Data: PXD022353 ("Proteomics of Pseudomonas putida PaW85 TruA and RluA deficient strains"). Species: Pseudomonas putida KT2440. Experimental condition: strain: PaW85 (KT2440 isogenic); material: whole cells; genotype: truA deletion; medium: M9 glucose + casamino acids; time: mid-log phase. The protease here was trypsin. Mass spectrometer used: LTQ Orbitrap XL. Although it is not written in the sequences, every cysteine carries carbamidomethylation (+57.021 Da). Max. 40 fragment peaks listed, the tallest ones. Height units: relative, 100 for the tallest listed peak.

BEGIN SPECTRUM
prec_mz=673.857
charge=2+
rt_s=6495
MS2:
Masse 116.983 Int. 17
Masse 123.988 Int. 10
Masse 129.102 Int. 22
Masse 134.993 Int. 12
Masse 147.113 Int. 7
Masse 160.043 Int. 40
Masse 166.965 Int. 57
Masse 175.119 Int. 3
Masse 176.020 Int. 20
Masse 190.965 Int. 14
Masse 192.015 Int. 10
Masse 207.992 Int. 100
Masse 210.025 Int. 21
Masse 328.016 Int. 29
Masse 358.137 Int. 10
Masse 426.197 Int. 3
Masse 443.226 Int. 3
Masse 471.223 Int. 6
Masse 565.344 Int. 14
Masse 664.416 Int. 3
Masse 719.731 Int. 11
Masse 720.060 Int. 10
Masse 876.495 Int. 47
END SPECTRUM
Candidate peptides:
  ADGNLPDVPALHK: 90%
Matched intensity: 24%
Bonds covered: 5 of 12
Taxon: Pseudomonas putida
Residues the ladder does not order: A1-N4, P6-D7, P9-H12
Assignments: 129.10 [y1-H2O] | 147.11 [y1] | 358.14 [b4] | 443.23 [a5] | 471.22 [b5] | 565.34 [y5] | 664.42 [y6] | 876.50 [y8]